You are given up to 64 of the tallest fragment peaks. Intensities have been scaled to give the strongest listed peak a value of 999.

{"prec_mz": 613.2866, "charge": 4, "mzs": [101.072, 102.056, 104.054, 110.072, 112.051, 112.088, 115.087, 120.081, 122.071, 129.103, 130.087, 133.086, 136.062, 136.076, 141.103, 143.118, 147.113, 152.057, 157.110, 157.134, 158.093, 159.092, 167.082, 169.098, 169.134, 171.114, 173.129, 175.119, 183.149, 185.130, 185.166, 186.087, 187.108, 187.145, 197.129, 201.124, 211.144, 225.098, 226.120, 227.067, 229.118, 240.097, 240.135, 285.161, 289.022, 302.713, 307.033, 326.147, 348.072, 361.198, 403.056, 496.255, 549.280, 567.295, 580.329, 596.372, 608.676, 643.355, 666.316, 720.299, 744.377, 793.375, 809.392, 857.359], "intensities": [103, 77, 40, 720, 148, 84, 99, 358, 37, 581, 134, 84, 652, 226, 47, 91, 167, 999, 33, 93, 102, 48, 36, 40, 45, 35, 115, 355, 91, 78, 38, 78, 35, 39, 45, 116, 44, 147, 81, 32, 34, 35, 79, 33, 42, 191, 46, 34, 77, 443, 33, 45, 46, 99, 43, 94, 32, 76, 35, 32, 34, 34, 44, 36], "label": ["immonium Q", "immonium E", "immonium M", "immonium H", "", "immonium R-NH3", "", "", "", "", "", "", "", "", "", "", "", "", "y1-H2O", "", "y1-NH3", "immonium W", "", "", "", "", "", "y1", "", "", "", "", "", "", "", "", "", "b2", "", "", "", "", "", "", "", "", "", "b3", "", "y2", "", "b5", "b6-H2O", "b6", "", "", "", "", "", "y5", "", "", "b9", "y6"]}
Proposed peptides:
1. SHTVAAQGGINAALGNMHEDDWR | 0.90
Modifications: none; Molecular formula: C102H156N34O35S; Precursor mass error: -0.8 ppm; Intensity explained: 31%; Backbone bonds with an ion: 9 of 22; From protein: Succinate dehydrogenase [ubiquinone] flavoprotein subunit, mitochondrial (tca-12, A7UWT5); Residues: 98-120; Precursor neutral mass: 2449.117 Da; Residues the ladder does not order: S1-H2, V4-A5, Q7-G9, I10-M17, E19-D21

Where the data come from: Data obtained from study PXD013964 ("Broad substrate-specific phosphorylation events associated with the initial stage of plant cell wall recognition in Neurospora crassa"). Taxon: Neurospora crassa. Experimental condition: strain: FGSC 2489; genotype: wild type; medium: Vogel's salts, pre-grown on 2% sucrose; treatment: cellobiose; dose: 0.5%; time: 2 minute; extract: IMAC phosphopeptide enrichment. Enzyme: trypsin. Data were collected on Q Exactive.